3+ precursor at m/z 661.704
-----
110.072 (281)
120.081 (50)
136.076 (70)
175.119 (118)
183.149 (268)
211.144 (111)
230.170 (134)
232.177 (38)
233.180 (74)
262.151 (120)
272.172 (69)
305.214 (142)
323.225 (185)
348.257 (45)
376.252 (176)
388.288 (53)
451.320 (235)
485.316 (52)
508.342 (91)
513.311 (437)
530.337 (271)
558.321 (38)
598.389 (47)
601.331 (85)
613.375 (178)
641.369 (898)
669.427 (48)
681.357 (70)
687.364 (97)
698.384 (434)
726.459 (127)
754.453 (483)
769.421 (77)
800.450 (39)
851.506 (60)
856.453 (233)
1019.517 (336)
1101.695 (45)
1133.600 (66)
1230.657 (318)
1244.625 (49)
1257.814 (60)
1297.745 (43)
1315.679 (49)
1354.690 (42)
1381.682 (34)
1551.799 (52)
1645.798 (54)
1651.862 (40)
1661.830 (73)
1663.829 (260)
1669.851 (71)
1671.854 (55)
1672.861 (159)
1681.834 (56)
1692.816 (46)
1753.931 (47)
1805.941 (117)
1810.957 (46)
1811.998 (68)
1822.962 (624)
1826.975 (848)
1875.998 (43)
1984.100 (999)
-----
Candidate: [TMTpro]-AHQLPIYSAPPLESR 99%
Modified residues: a TMTpro tag on the N-terminus
Theoretical neutral mass: 1982.0910 Da
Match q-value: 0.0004
Protein match: MICOS complex subunit (APOOL, A0A9F2R287)
Location: 37-51
Species: Python bivittatus
Precursor neutral mass: 1982.090 Da
Marked peaks:
m/z 110.072: immonium H
m/z 136.076: immonium Y
m/z 175.119: y(1)
m/z 262.151: y(2)
m/z 305.214: whole tag
m/z 348.257: a(1)
m/z 376.252: b(1)
m/z 485.316: a(2)
m/z 513.311: b(2)
m/z 601.331: y(5)
m/z 613.375: a(3)
m/z 641.369: b(3)
m/z 681.357: y(6)-NH3
m/z 698.384: y(6)
m/z 726.459: a(4)
m/z 754.453: b(4)
m/z 769.421: y(7)
m/z 851.506: b(5)
m/z 856.453: y(8)
m/z 1019.517: y(9)

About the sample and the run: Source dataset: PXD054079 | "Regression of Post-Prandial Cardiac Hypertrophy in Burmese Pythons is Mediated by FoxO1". The sample was taken from Python bivittatus. Sample conditions: material: heart ventricle tissue; mixed: pooled feeding timepoints (TMT multiplex). Digestion was done with trypsin. Instrument used: Q Exactive HF-X. Charge deconvolution was applied to those fragments whose charge was readable.